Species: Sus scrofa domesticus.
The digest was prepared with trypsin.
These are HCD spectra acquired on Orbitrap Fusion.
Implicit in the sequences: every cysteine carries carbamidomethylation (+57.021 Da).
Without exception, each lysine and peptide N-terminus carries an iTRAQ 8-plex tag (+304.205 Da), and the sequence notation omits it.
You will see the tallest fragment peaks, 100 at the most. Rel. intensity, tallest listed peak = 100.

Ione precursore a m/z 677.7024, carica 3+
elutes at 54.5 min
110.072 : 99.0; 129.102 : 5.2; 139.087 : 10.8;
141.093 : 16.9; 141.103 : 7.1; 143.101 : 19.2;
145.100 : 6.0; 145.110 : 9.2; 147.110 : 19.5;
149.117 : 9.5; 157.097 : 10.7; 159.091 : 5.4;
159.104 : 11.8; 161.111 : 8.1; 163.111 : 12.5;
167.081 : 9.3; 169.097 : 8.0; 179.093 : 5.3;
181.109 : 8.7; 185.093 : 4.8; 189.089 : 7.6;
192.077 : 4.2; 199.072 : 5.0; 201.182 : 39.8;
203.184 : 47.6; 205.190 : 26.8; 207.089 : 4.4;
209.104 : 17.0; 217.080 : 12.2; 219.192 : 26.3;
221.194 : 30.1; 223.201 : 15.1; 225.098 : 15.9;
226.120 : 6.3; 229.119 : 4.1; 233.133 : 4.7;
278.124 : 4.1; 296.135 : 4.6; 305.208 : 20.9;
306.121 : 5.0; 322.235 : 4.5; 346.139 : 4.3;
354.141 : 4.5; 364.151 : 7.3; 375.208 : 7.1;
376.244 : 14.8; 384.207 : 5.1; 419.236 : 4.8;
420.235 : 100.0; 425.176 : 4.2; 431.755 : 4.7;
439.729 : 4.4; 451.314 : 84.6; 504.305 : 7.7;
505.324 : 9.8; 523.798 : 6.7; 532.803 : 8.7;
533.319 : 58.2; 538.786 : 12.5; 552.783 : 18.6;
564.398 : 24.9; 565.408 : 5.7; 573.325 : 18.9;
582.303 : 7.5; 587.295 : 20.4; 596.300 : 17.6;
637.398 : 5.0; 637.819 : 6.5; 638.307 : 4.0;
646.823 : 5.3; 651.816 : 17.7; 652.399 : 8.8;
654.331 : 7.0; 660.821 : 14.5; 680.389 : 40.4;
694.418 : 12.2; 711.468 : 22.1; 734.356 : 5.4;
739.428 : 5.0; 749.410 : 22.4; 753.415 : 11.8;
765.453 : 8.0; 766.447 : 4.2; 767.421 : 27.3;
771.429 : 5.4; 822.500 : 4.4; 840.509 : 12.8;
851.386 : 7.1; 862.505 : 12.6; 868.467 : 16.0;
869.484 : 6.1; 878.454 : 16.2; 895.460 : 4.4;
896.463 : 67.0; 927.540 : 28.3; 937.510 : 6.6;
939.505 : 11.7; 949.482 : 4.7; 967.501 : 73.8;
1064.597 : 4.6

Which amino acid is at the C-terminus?
Lysine, written K.

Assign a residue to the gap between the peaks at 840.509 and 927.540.
The residue matching the gap of 87.031 is serine (S), residue mass 87.032.

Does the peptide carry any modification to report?
Negative.

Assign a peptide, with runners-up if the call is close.
- DLFSEAHSEFLK | very high

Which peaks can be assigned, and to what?
110.072 Imm-H | 181.109 AH-CO internal | 199.072 SE-H2O internal | 207.089 HS-H2O internal | 209.104 AH internal | 217.080 SE internal | 225.098 HS internal | 278.124 AHS-H2O internal | 296.135 AHS internal | 346.139 FSE-H2O internal | 354.141 HSE internal | 364.151 FSE internal | 420.235 b1 | 425.176 SEAH internal | 451.314 y1 | 505.324 a2 | 523.798 y6-H2O^2 | 532.803 y6^2 | 533.319 b2 | 552.783 b7^2 | 564.398 y2 | 587.295 b8-H2O^2 | 596.300 b8^2 | 651.816 b9-H2O^2 | 652.399 a3 | 660.821 b9^2 | 680.389 b3 | 711.468 y3 | 734.356 b10^2 | 739.428 a4 | 749.410 b4-H2O | 767.421 b4 | 822.500 y4-H2O | 840.509 y4 | 868.467 a5 | 878.454 b5-H2O | 896.463 b5 | 927.540 y5 | 939.505 a6 | 949.482 b6-H2O | 967.501 b6 | 1064.597 y6

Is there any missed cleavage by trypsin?
Missed cleavages: none.

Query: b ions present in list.
b1, b2, b3, b4, b5, b6, b7, b8, b9 and b10.